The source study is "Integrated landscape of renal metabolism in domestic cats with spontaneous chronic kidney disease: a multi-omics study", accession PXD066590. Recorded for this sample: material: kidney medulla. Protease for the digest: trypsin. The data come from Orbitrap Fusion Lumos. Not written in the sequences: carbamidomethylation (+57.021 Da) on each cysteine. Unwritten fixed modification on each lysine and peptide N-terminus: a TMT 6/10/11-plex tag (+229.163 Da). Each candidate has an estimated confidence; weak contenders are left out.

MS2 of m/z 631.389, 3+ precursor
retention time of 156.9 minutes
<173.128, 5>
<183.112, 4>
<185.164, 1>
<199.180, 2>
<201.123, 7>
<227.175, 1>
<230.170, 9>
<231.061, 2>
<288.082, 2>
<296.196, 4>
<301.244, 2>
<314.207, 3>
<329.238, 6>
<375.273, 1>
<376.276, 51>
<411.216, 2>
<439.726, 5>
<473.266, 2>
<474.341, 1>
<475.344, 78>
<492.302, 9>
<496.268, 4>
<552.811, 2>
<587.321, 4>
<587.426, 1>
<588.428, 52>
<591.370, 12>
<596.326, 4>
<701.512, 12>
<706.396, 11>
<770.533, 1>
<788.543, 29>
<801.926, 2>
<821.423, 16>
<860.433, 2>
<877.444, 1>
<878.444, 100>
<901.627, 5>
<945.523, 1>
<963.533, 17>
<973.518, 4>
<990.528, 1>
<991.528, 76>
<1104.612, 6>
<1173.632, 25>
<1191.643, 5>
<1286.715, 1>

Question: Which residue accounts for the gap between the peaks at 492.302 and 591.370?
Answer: The peaks are 99.068 apart, matching valine (V) with residue mass 99.068.

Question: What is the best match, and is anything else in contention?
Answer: VYVDDGLISLLVK [0.99]

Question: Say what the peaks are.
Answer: 173.13 (IS-28 internal), 183.11 (IS-18 internal), 199.18 (LI-28 internal), 201.12 (IS internal), 227.18 (LI internal), 230.17 (whole tag), 231.06 (DD internal), 288.08 (DDG internal), 296.20 (LIS-18 internal), 301.24 (a1), 314.21 (LIS internal), 329.24 (b1), 376.28 (y1), 475.34 (y2), 492.30 (b2), 588.43 (y3), 591.37 (b3), 701.51 (y4), 706.40 (b4), 770.53 (y5-18), 788.54 (y5), 821.42 (b5), 860.43 (b6-18), 878.44 (b6), 901.63 (y6), 963.53 (a7), 973.52 (b7-18), 991.53 (b7), 1104.61 (b8), 1173.63 (b9-18), 1191.64 (b9), 1286.72 (b10-18)

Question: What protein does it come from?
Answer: Pyruvate kinase PKM (PKM, P11979), residues 174 to 186.

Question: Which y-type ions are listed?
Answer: y1, y2, y3, y4, y5 and y6.

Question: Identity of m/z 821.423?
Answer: For m/z 821.423, the assignment is b5: the first 5 residues (VYVDD), charge 1+.

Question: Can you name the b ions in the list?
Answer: b1, b2, b3, b4, b5, b6, b7, b8 and b9.